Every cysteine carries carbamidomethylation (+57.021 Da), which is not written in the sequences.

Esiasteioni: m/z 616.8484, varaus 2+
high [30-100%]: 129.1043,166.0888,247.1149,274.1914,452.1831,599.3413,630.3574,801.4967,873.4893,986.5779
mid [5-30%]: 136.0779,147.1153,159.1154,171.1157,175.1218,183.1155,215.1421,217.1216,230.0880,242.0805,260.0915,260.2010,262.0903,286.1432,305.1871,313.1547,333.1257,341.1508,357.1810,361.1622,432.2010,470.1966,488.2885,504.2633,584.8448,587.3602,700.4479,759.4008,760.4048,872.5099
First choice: VM[+15.9949]NATLVNNLK - confident
PTMs: oxidation on M2; Matched intensity: 32%; Bond coverage: 8 of 10; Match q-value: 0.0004; Taxon: Brochothrix thermosphacta; Measured neutral mass: 1231.682 Da; Order not shown by the fragments: V1-M2
Identified fragments: 147.1153 [y1], 260.2010 [y2], 488.2885 [y4], 587.3602 [y5], 700.4479 [y6], 801.4967 [y7], 986.5779 [y9], 247.1149 [b2], 361.1622 [b3], 432.2010 [b4], 129.1043 [y1-H2O], 183.1155 [b2-CH4SO], 584.8448 [precursor-CH4SO^2], 333.1257 [internal-M[+15.9949]NA]
Likely interfering peptide: GDSVLEPEVTGK/2 at m/z 615.82, with 260.0915 [b3], 305.1871 [y3], 630.3574 [y6], 759.4008 [y7]

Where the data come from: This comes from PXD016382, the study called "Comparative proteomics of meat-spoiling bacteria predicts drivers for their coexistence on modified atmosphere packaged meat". Conditions of this sample: material: bacterial cells; medium: meat simulation medium; time: exponential growth phase. Protease used: trypsin. Fragment spectra were generated by HCD and measured on Q Exactive HF-X.